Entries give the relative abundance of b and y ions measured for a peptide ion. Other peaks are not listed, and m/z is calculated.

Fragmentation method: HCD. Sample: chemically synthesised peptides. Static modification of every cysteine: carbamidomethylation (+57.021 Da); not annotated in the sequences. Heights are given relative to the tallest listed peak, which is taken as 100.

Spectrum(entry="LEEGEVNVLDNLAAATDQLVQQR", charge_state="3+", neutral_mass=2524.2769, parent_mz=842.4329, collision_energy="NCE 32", ions=[(175.1190, 29, "y1"), (243.1339, 41, "b2"), (303.1775, 41, "y2"), (372.1765, 14, "b3"), (431.2361, 99, "y3"), (530.3045, 74, "y4"), (558.2406, 18, "b5"), (643.3886, 44, "y5"), (657.3090, 22, "b6"), (870.4203, 48, "b8"), (886.4741, 65, "y7"), (983.5044, 13, "b9"), (987.5218, 93, "y8"), (1058.5588, 83, "y9"), (1098.5314, 15, "b10"), (1129.5961, 100, "y10"), (1200.6332, 57, "y11"), (1212.5742, 45, "b11"), (1313.7172, 5, "y12"), (1325.6583, 8, "b12")])

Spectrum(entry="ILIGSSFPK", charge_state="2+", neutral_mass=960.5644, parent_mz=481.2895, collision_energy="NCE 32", ions=[(147.1128, 4, "y1"), (227.1754, 51, "b2"), (244.1656, 1, "y2"), (340.2595, 2, "b3"), (368.2054, 3, "y7 2+"), (478.2660, 3, "y4"), (622.3195, 59, "y6"), (735.4036, 100, "y7"), (848.4876, 16, "y8")])

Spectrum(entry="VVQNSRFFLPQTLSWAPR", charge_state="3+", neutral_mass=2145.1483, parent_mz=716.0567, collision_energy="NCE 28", ions=[(175.1190, 10, "y1"), (199.1441, 15, "b2"), (272.1717, 14, "y2"), (327.2027, 3, "b3"), (343.2088, 11, "y3"), (416.2272, 3, "b7 2+"), (489.7614, 7, "b8 2+"), (528.2776, 87, "b5"), (529.2881, 26, "y4"), (546.3035, 3, "b9 2+"), (584.8273, 3, "y10 2+"), (616.3202, 53, "y5"), (658.3615, 3, "y11 2+"), (684.3787, 7, "b6"), (709.3830, 4, "b12 2+"), (729.4042, 27, "y6"), (809.9463, 3, "y13 2+"), (830.4519, 50, "y7"), (831.4471, 28, "b7"), (853.4623, 8, "y14 2+"), (910.4838, 19, "y15 2+"), (958.5105, 13, "y8"), (974.5131, 48, "y16 2+"), (978.5156, 29, "b8"), (1024.0472, 7, "y17 2+"), (1055.5632, 63, "y9"), (1091.5996, 100, "b9"), (1168.6473, 3, "y10"), (1316.7109, 3, "b11")])

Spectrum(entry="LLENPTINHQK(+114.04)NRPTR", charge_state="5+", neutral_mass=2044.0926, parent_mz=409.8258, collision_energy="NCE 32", ions=[(175.1190, 14, "y1"), (227.1754, 31, "b2"), (265.1639, 1, "y4 2+"), (276.1666, 1, "y2"), (322.1854, 7, "y5 2+"), (356.2180, 9, "b3"), (373.2194, 16, "y3"), (384.2111, 28, "y8 3+"), (422.2254, 31, "y9 3+"), (443.2543, 27, "y6 2+"), (459.9201, 25, "y10 3+"), (468.2528, 2, "b11 3+"), (470.2609, 12, "b4"), (493.6027, 28, "y11 3+"), (507.2836, 70, "y7 2+"), (525.9536, 16, "y12 3+"), (558.3008, 6, "b13 3+"), (575.8130, 66, "y8 2+"), (580.8066, 2, "b10 2+"), (632.8345, 100, "y9 2+"), (689.3765, 34, "y10 2+"), (739.9004, 18, "y11 2+"), (788.4268, 8, "y12 2+")])

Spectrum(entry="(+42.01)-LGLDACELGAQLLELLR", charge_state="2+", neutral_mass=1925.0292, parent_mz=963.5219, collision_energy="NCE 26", ions=[(175.1190, 24, "y1"), (213.1234, 7, "b2"), (288.2030, 23, "y2"), (326.2074, 22, "b3"), (401.2871, 32, "y3"), (441.2344, 35, "b4"), (512.2715, 46, "b5"), (530.3297, 37, "y4"), (643.4138, 22, "y5"), (672.3021, 12, "b6"), (707.8898, 3, "y12 2+"), (743.4083, 2, "y13 2+"), (756.4978, 16, "y6"), (800.9218, 1, "y14 2+"), (801.3447, 19, "b7"), (857.4638, 1, "y15 2+"), (884.5564, 25, "y7"), (885.9745, 7, "y16 2+"), (914.4288, 17, "b8"), (955.5935, 24, "y8"), (971.4503, 14, "b9"), (1012.6149, 100, "y9"), (1042.4874, 13, "b10"), (1125.6990, 32, "y10"), (1170.5459, 3, "b11"), (1254.7416, 23, "y11"), (1283.6300, 20, "b12"), (1396.7141, 3, "b13"), (1414.7722, 21, "y12"), (1485.8093, 8, "y13"), (1600.8363, 7, "y14")])